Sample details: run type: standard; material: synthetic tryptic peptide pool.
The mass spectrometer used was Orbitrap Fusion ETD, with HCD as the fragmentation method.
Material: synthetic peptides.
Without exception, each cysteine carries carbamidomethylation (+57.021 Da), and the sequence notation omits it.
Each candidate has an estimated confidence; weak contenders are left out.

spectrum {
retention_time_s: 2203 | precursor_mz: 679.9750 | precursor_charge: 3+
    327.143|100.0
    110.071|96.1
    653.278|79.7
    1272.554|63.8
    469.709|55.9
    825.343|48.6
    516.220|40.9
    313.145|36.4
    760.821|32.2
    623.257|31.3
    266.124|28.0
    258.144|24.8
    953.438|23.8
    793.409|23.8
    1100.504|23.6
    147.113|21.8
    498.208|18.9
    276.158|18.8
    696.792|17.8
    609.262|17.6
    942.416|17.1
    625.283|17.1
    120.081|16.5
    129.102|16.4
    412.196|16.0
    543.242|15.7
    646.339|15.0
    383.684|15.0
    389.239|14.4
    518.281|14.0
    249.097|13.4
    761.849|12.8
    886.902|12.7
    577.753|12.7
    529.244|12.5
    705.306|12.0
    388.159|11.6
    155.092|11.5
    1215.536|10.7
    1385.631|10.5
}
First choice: HQSYHIGDFCFQEIEK (99%)
Mods: only the fixed ones; Share of listed intensity explained: 91%; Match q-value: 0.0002; Measured neutral mass: 2036.903 Da; Order not fixed by the main ion series: H1-Q2, S3-Y4
Explained peaks: 327.14 = b5²⁺, 110.07 = immonium H, 653.28 = b5, 1272.55 = y10, 469.71 = b8²⁺, 825.34 = b13²⁺, 516.22 = b4, 760.82 = b12²⁺, 623.26 = b10²⁺, 266.12 = b2, 258.14 = y2-H2O, 953.44 = y7, 793.41 = y6, 1100.50 = y8, 147.11 = y1, 498.21 = b4-H2O, 276.16 = y2, 696.79 = b11²⁺, 942.42 = y15-NH3²⁺, 625.28 = a5, 120.08 = immonium F, 129.10 = y1-H2O, 412.20 = b7²⁺, 543.24 = b9²⁺, 646.34 = y5, 383.68 = b6²⁺, 389.24 = y3, 518.28 = y4, 249.10 = b2-NH3, 761.85 = y12²⁺, 886.90 = y14²⁺, 388.16 = internal SYH, 1215.54 = y9, 1385.63 = y11